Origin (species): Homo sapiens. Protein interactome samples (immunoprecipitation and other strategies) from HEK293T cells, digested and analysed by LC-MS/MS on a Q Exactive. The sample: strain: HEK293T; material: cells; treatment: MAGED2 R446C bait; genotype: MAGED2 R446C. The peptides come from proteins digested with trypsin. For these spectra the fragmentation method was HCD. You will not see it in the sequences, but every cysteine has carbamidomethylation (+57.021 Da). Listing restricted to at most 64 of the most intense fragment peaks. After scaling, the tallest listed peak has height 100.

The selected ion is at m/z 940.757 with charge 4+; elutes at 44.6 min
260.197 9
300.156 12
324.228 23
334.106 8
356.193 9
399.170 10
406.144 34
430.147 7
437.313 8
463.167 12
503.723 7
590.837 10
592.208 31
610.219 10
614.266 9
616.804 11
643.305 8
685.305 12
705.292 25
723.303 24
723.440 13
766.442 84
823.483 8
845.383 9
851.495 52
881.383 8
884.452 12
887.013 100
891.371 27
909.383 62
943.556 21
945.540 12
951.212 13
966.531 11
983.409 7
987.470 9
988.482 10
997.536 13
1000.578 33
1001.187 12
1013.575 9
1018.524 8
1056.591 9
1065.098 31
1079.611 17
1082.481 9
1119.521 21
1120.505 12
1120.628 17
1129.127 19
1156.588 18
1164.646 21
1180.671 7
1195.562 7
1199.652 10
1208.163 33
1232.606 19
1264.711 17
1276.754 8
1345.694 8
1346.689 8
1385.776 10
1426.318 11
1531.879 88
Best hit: EFM[+15.9949]GELWPLLLSAQENIAGIPSAFLELKKEEIK [near certain, 99%]
Mods: oxidation on M3 | Intensity explained: 75% | Source protein: Serine/arginine repetitive matrix protein 1 (SRRM1, Q8IYB3) | Observed mass: 3758.999 Da
Fragment annotation: 260.197 y2; 1276.754 y10; 1531.879 y13; 766.442 y13++; 851.495 y15++; 887.013 y16++; 943.556 y17++; 1000.578 y18++; 1065.098 y19++; 1129.127 y20++; 1164.646 y21++; 1208.163 y22++; 1264.711 y23++; 1426.318 y26++; 951.212 y26+++; 610.219 b5; 723.303 b6; 909.383 b7; 1119.521 b9; 1232.606 b10; 1345.694 b11; 1056.591 y19-NH3++; 1199.652 y22-NH3++; 406.144 b3-H2O; 463.167 b4-H2O; 592.208 b5-H2O; 705.292 b6-H2O; 845.383 b7-CH4SO; 891.371 b7-H2O; 881.383 a7; 300.156 int. GEL; 324.228 int. PLL; 334.106 int. M[+15.9949]GE; 356.193 int. NIAG; 437.313 int. PLLL; 1346.689 b11 iso1